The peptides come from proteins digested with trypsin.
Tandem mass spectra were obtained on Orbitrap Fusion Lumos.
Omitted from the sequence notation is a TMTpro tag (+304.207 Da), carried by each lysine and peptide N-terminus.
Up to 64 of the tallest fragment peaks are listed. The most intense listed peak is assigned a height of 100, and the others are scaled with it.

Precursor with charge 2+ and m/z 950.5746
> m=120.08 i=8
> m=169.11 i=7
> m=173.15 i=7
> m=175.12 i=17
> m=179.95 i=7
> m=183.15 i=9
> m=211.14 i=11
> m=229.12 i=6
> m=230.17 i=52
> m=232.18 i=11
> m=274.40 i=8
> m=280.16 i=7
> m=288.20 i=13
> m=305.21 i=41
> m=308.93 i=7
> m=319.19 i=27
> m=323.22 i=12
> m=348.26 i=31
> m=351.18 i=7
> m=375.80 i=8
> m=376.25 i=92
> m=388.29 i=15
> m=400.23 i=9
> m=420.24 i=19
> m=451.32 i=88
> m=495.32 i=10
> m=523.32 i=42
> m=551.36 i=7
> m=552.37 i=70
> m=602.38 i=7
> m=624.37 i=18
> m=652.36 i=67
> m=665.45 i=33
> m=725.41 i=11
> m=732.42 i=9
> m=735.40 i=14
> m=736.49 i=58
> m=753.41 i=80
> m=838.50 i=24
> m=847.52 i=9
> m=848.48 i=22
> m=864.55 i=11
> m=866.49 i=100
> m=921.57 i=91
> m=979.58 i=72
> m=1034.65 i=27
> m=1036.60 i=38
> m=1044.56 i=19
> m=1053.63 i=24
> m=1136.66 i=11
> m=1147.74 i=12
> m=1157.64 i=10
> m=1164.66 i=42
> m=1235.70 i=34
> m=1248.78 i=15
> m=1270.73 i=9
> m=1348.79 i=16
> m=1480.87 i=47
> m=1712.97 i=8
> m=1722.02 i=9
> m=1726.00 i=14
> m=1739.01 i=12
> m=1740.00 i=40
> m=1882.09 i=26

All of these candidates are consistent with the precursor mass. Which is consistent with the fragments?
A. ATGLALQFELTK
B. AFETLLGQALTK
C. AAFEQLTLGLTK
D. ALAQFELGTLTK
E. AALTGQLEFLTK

Option B.

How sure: 0.99
Peaks accounted for: immonium F (120.08), whole tag (305.21), a1 (348.26), b1 (376.25), y1 (451.32), a2 (495.32), b2 (523.32), y2 (552.37), a3 (624.37), b3 (652.36), y3 (665.45), a4 (725.41), b4-H2O (735.40), y4 (736.49), b4 (753.41), a5 (838.50), y5-NH3 (847.52), b5-H2O (848.48), y5 (864.55), b5 (866.49), y6 (921.57), b6 (979.58), y7 (1034.65), b7 (1036.60), a8 (1136.66), y8 (1147.74), b8 (1164.66), b9 (1235.70), y9 (1248.78), b10 (1348.79)